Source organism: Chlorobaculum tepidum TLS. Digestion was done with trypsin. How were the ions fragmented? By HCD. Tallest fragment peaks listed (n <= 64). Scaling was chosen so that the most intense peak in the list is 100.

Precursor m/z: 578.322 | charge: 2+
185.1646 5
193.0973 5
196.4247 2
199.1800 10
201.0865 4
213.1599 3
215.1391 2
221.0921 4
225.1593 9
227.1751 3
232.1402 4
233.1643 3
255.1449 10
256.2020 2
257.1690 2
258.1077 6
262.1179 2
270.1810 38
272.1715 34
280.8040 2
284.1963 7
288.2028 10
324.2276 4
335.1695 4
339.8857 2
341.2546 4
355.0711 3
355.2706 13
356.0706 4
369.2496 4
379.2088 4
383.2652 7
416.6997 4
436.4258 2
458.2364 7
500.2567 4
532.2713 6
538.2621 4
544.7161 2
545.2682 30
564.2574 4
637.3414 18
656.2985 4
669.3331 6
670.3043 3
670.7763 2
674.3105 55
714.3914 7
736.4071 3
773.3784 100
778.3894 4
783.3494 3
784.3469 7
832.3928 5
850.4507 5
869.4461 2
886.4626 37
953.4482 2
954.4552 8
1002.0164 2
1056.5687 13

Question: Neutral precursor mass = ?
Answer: Evaluating 2 × (m/z − 1.00728) gives 1154.629 Da.

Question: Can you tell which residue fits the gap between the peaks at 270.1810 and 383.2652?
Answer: A difference of 113.0842 is observed; it matches leucine or isoleucine (L/I), residue mass 113.0841.

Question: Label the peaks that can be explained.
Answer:
ion	m/z
y2 +PR	272.1715
y4 +GE	458.2364
y5 +S	545.2682
y6 +E	674.3105
y7 +V	773.3784
y8 +I	886.4626
y10 +GL	1056.5687
b3 +VGL	270.1810
b4 +I	383.2652
y2-NH3	255.1449
y6-H2O	656.2985
a4	355.2706
int IV-CO	185.1646
int LI-CO	199.1800
int IV	213.1599
int LI	227.1751
int GLI	284.1963

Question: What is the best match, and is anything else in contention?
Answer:
1. VGLIVESGEPR | confident, 99%
Likely interfering peptide: AEGINMEFSR (2+, m/z 577.27): b2 201.0865, b3 258.1077, y4 538.2621, y6 783.3494, y8 953.4482